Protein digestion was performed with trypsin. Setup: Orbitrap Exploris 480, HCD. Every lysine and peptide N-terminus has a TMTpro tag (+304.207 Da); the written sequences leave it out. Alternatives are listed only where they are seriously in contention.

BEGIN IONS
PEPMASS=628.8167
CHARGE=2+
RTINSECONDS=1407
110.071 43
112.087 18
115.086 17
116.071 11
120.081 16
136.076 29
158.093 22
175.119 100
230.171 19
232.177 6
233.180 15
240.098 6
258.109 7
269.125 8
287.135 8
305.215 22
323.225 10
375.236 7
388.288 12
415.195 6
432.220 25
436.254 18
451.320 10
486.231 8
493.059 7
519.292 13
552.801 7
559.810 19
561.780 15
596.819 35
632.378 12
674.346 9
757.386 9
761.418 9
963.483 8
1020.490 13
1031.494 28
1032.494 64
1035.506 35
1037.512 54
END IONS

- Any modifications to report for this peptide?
  Yes, namely oxidation on M2.

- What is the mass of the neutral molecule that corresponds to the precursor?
  By the relation M = (m/z − 1.00728) × 2, M is 1255.619 Da.

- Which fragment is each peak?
  175.119 y1, 432.220 y3, 674.346 y5, 436.254 b1, 158.093 y1-NH3, 287.135 y2-NH3, 415.195 y3-NH3, 757.386 y6-CH4SO, 519.292 b2-CH4SO, 632.378 b3-CH4SO, 761.418 b4-CH4SO, 596.819 prec-CH4SO^2, 112.087 imm. R-NH3, 305.215 tag ion

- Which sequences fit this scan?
  - MM[Oxidation]LEQER: probable, 95%

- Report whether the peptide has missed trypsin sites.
  Count: 0.